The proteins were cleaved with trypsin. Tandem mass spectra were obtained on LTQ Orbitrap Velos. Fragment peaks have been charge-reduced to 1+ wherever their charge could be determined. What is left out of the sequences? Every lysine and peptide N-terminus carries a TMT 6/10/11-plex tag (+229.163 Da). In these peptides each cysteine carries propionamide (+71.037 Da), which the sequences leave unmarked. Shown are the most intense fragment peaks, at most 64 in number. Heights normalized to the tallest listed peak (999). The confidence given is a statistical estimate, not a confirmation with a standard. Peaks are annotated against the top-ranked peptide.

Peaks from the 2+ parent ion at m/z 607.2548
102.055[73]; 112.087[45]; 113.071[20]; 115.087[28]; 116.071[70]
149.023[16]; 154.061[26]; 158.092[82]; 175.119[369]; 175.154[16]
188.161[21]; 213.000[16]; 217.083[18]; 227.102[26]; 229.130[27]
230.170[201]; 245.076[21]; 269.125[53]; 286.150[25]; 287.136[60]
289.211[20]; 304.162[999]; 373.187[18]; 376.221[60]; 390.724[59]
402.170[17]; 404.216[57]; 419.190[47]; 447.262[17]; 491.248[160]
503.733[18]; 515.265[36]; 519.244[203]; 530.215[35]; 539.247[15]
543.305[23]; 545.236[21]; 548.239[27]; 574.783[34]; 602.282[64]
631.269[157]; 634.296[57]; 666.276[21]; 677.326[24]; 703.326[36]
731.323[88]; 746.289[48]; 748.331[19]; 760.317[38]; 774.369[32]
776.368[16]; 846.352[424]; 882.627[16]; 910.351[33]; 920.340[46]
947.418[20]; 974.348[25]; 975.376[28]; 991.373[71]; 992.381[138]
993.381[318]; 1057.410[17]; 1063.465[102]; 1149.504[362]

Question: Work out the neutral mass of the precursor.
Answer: 1212.495 Da, i.e. (m/z − 1.00728) × 2.

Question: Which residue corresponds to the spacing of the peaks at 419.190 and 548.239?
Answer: Gap: 129.049 | Match: glutamate (E) | Residue mass: 129.043

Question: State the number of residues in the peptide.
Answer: It contains 7 residues.

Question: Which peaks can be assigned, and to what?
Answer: 102.06: E immonium | 112.09: R-NH3 immonium | 158.09: y1-NH3 | 175.12: y1 | 217.08: int. ED-CO | 230.17: whole tag | 245.08: int. ED | 286.15: y2-H2O | 287.14: y2-NH3 | 304.16: y2 | 376.22: a1 | 404.22: b1 | 419.19: y3 | 491.25: a2 | 519.24: b2 | 530.22: y4-H2O | 548.24: y4 | 602.28: b3-CH4SO | 631.27: y5-CH4SO | 666.28: b3 | 731.32: b4-CH4SO | 846.35: b5-CH4SO | 910.35: b5

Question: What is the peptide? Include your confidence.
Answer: CDM[Oxidation]EDER
Chance of being right: 99%
Lower-ranked matches: -

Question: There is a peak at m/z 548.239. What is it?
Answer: The peak at m/z 548.239 comes from y4, that is, the last 4 residues (EDER), charge 1+.

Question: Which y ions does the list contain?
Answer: y1, y2, y3 and y4.

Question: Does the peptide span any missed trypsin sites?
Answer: The peptide contains none.

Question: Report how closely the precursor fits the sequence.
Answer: Error in ppm: -0.3 (calculated m/z 607.2550).